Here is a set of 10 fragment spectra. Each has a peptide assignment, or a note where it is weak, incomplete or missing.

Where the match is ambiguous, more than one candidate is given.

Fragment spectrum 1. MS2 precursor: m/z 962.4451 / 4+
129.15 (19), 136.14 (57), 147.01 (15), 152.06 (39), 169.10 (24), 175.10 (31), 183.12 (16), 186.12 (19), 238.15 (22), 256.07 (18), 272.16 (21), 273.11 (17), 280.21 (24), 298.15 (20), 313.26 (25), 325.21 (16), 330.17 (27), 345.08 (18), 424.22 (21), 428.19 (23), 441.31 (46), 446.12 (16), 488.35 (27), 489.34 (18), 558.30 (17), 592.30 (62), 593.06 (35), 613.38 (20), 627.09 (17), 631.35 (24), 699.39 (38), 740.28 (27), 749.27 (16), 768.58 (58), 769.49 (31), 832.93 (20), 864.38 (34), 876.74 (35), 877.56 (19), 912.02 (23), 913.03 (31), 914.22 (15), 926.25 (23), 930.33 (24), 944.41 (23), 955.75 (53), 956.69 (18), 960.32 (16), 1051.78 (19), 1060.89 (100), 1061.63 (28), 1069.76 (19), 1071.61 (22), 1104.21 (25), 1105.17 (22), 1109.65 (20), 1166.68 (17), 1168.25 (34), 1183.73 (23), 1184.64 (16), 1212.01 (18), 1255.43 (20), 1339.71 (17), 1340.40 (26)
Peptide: not identified

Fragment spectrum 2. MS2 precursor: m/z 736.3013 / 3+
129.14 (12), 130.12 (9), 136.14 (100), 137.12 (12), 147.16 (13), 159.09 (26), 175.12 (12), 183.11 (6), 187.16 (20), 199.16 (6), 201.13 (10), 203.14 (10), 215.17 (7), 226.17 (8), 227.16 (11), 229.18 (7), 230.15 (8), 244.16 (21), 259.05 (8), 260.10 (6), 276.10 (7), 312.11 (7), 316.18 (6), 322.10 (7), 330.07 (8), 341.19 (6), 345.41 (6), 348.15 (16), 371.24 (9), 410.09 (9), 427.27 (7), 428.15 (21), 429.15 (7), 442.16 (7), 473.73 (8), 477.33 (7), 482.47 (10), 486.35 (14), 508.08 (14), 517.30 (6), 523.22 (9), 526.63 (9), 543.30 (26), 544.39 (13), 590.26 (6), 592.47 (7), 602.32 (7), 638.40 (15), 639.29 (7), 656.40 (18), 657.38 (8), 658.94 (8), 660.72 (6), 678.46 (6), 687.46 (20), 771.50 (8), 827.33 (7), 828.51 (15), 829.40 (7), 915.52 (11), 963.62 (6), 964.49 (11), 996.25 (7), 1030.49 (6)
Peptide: unassigned

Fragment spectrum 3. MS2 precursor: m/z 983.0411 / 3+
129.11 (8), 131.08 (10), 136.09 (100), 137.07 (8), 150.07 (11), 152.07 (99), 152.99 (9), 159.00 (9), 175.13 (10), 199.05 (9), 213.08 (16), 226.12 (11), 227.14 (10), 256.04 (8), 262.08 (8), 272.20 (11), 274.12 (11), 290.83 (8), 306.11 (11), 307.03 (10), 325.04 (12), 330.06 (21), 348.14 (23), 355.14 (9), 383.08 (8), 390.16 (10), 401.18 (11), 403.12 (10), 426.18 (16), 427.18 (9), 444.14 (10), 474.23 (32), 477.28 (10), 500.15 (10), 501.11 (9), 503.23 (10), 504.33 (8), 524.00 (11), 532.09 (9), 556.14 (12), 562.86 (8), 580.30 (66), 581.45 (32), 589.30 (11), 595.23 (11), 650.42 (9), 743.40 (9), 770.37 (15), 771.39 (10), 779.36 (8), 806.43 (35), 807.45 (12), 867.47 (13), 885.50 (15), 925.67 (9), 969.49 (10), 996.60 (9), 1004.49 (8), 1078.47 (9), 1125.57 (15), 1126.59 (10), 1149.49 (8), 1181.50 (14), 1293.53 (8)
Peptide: no peptide assigned

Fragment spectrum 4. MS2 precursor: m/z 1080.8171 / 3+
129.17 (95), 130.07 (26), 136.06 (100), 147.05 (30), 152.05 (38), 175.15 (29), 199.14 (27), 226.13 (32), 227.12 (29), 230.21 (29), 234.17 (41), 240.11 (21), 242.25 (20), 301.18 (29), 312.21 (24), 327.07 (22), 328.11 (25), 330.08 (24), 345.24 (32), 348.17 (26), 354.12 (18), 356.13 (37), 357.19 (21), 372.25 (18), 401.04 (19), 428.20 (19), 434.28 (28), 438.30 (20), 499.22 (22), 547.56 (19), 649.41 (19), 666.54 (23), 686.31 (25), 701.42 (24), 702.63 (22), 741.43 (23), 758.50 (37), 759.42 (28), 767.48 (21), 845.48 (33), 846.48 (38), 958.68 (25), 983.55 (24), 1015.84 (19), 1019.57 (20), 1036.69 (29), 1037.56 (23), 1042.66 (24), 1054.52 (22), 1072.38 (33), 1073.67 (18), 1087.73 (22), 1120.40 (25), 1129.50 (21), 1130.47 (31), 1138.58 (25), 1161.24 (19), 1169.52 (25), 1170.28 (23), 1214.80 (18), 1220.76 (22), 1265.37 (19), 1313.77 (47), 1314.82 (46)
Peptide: not identified

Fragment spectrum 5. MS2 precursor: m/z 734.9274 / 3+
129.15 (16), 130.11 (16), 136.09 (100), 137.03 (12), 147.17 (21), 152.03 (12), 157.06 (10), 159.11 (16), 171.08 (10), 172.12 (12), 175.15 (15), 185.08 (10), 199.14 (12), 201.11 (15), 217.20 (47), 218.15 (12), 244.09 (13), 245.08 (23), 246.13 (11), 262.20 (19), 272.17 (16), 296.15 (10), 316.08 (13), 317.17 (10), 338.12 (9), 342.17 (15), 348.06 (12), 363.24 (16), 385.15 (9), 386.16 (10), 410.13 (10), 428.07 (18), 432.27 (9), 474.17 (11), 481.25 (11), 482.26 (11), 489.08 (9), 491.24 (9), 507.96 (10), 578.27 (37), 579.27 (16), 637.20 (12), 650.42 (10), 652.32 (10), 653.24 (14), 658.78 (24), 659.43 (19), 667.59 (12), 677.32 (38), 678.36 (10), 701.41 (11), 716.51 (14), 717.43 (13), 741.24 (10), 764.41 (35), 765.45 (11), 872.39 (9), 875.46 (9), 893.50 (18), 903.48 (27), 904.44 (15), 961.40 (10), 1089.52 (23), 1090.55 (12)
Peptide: not identified

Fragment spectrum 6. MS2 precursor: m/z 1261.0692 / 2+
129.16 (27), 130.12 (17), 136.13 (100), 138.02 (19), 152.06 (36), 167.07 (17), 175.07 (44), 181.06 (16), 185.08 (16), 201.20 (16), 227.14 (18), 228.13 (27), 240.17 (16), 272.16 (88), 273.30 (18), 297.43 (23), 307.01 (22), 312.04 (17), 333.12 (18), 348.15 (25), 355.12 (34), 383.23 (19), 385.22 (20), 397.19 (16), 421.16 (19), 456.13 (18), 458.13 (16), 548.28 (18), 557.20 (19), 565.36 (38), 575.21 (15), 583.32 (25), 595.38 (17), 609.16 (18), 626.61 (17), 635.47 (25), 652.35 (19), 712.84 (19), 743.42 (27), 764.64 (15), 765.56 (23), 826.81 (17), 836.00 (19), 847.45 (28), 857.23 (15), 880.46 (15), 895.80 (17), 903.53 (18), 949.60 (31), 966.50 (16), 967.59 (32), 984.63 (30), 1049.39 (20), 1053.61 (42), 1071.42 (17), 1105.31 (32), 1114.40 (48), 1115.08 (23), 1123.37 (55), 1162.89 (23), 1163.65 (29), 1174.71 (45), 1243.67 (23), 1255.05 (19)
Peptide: VQSLEGEKLS(+79.97)PKS(+79.97)DISPLT(+79.97)PR (0.60); else VQSLEGEKLS(+79.97)PKS(+79.97)DIS(+79.97)PLTPR (0.30); else VQSLEGEKLSPKS(+79.97)DIS(+79.97)PLT(+79.97)PR (0.05)
Fragment annotation for the first candidate:
* 175.07 = y1
* 228.13 = b2
* 272.16 = y2
* 355.12 = y3-98
* 548.28 = y4-18
* 557.20 = b5
* 565.36 = y5-98
* 652.35 = y6-98
* 743.42 = b7
* 880.46 = y8-98
* 966.50 = b9-18
* 967.59 = b9-17
* 984.63 = b9
* 1053.61 = b10-98

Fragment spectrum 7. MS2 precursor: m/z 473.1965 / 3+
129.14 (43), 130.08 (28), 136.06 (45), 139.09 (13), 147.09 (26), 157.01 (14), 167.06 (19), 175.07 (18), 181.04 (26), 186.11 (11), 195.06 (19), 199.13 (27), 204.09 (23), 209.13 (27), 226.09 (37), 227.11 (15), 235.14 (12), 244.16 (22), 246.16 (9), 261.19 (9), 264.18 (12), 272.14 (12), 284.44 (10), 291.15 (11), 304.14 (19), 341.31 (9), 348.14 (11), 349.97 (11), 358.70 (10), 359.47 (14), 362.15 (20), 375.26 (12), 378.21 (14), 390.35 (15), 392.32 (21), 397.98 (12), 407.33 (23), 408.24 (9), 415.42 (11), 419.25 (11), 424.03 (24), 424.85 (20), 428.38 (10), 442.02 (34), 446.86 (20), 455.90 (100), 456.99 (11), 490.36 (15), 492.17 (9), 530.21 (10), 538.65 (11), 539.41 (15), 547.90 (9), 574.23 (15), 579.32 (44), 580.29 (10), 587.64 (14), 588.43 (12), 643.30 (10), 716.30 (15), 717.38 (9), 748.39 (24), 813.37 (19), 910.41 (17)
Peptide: ENPPS(+79.97)PHSNSSGK (0.99)
Fragment annotation:
* 129.14 = y1-18
* 147.09 = y1
* 186.11 = y2-18
* 204.09 = y2
* 226.09 = b2-18
* 244.16 = b2
* 291.15 = y3
* 358.70 = y7^2
* 378.21 = y4
* 407.33 = y8^2
* 442.02 = y9-98^2
* 492.17 = y5
* 539.41 = y10^2
* 579.32 = y6
* 580.29 = y6+i
* 587.64 = y11^2 or b12-98^2
* 716.30 = y7
* 717.38 = y7+i
* 813.37 = y8

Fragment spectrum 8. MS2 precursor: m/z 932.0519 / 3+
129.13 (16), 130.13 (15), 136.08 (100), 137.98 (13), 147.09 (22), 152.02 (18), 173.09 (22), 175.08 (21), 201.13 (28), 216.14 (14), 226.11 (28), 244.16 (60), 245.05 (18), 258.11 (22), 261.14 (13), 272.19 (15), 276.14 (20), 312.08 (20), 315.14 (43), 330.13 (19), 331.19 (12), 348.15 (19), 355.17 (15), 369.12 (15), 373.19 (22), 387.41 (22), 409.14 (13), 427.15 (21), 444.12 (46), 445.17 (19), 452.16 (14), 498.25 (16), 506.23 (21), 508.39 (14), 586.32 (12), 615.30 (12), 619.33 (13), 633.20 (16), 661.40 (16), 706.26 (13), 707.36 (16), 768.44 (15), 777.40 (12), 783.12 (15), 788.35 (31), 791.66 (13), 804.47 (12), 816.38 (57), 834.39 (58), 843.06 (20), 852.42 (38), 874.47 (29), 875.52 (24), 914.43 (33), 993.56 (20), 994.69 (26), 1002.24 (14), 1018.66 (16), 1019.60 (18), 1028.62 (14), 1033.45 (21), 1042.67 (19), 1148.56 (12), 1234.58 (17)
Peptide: no reliable match

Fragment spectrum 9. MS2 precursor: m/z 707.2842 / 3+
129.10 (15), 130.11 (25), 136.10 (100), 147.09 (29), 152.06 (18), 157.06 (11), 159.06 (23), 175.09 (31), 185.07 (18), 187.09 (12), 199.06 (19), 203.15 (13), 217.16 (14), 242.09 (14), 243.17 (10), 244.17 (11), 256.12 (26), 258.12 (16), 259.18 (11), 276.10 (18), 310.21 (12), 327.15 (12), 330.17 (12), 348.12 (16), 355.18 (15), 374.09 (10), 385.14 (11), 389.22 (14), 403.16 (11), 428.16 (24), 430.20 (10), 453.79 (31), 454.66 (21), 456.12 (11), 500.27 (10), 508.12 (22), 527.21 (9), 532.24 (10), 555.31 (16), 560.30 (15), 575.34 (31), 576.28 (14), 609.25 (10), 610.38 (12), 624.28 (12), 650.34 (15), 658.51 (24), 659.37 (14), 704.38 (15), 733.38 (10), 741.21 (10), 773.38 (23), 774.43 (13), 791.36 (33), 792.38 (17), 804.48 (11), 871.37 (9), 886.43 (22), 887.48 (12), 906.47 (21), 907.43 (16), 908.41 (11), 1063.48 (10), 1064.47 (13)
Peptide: DSGNWDTSGS(+79.97)ELSEGELEK (0.45); else DSGNWDTSGSELS(+79.97)EGELEK (0.25); else DSGNWDTS(+79.97)GSELSEGELEK (0.15); else DSGNWDT(+79.97)SGSELSEGELEK (0.10)
Fragment annotation for the first candidate:
* 129.10 = y1-18
* 147.09 = y1
* 159.06 = imm(W)
* 175.09 = a2
* 185.07 = b2-18
* 203.15 = b2
* 242.09 = b3-18
* 258.12 = y2-18
* 276.10 = y2
* 374.09 = b4
* 389.22 = y3
* 500.27 = y4-18
* 575.34 = y5
* 576.28 = y5+i
* 704.38 = y6
* 773.38 = b14^2 or y7-18
* 791.36 = y7
* 792.38 = y7+i
* 886.43 = y8-18
* 887.48 = y8-18+i

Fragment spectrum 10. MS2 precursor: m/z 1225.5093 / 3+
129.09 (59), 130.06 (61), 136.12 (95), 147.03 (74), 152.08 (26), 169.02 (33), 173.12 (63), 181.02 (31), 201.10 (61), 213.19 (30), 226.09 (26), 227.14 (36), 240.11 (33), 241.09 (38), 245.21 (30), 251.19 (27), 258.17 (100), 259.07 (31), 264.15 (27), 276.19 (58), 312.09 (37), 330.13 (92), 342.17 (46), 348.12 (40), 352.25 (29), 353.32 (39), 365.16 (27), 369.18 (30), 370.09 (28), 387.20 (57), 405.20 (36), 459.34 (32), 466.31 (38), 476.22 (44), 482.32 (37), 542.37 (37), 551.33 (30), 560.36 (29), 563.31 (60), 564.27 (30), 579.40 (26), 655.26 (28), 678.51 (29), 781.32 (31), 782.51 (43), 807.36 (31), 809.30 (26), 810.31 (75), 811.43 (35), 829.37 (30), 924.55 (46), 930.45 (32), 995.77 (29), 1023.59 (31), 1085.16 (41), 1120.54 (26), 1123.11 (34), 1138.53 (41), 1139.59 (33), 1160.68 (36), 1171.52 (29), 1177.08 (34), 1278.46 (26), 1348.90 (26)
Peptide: SLEETLHNVDLS(+79.97)S(+79.97)DDELPRDEEALEDSAEEK (0.99)
Fragment annotation:
* 129.09 = y1-18
* 147.03 = y1
* 173.12 = a2
* 201.10 = b2
* 276.19 = y2
* 330.13 = b3
* 405.20 = y3
* 459.34 = b4
* 476.22 = y4
* 560.36 = b5
* 563.31 = y5
* 564.27 = y5+i
* 655.26 = b6-18
* 807.36 = y7
* 810.31 = b7
* 811.43 = b7+i
* 930.45 = y16^2
* 1023.59 = b9
* 1120.54 = y10 or b10-18
* 1138.53 = b10
* 1139.59 = b10+i
* 1177.08 = b30^3
* 1278.46 = b21^2

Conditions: The sample was obtained from Mus musculus. The instrument in this experiment was Orbitrap Fusion Lumos. The fragment scans are low resolution (about ±0.5 m/z).